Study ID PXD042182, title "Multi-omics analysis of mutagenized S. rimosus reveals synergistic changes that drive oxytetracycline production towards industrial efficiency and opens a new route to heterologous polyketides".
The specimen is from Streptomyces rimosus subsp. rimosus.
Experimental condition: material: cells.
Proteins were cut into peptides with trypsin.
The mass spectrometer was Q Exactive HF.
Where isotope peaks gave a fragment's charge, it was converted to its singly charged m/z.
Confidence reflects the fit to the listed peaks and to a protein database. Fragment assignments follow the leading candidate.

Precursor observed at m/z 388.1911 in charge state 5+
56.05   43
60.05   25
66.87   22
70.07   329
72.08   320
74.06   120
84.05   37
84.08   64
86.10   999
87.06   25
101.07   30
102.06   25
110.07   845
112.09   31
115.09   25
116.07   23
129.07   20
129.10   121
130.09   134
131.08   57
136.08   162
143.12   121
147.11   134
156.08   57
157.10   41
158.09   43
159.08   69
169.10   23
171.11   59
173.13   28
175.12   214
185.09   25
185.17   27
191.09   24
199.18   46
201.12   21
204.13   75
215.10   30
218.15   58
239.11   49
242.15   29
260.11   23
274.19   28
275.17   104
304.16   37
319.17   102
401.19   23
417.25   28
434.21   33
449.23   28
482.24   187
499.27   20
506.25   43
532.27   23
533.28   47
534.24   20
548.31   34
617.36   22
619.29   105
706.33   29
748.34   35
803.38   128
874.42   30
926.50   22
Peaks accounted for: y1 = 175.12, y3 = 319.17, y4 = 482.24, y5 = 619.29, y6 = 706.33, y7 = 803.38, y8 = 874.42, y1-NH3 = 158.09, int TG-CO = 131.08, int PS-CO = 157.10, int TG = 159.08, int AP = 169.10, int PS = 185.09, int VD = 215.10, int TH = 239.11, immonium S = 60.05, immonium P = 70.07, immonium V = 72.08, immonium T = 74.06, immonium L/I = 86.10, immonium H = 110.07, immonium R-NH3 = 112.09, immonium Y = 136.08
Ranked matches:
#1 LTTHTGTHVDAPSHYGSR | fairly confident, 90%
Mass error: +0.2 ppm; Share of listed intensity explained: 69%; Cleavages seen: 7 of 17; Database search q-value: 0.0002; Organism: Streptomyces rimosus; Measured neutral mass: 1935.919 Da; Stretches of unproven order: L1-D10, G16-S17